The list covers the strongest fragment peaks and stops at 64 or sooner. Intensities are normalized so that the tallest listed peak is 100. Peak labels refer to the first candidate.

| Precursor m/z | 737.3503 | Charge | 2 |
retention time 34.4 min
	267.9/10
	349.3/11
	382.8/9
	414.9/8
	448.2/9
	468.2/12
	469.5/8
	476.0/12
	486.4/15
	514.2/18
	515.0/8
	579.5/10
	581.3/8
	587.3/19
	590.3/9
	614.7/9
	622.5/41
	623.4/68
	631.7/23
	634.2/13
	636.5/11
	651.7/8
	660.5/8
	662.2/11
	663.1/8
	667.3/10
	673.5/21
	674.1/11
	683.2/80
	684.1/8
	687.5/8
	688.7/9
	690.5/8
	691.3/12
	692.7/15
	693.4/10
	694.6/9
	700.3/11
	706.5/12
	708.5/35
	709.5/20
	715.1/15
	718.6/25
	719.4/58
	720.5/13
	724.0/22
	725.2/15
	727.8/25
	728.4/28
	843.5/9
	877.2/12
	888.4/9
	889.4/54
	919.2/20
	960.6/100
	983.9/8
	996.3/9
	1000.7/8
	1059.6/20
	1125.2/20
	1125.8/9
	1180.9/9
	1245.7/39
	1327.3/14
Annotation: y3 +TTK 349.3, y5 +TE 579.5, y7 +YM(+15.99) 889.4, y8 +A 960.6, y9 +V 1059.6, y10 +W 1245.7, y10++ 623.4, b3 +VEW 414.9, b4 +V 514.2, b8 996.3, parent-H2O++ 728.4
Candidates, best first:
1) VEWVAYM(+15.99)TETTK (very strong)
Modified residues: oxidation on M7 | Elemental formula: C66H100N14O22S | Error: +0.2 ppm | Intensity explained: 31% | Cleavages seen: 7 of 11 | Order taken from the database: V1-E2, Y6-M7, T10-K12

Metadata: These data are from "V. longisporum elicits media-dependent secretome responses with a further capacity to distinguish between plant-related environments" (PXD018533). This sample is of Verticillium longisporum origin. Supernatant proteins precipitated with TCA/acetone, separated by 12% SDS-PAGE, lanes cut into ten slices, in-gel trypsin digestion; C18 PepMap nano-LC with LTQ Velos Pro MS/MS; Proteome Discoverer Sequest/Mascot search, spectral counting. Protease used: trypsin. Measured on LTQ Orbitrap Velos (CID). Expect fragment mass errors of up to 0.5 m/z.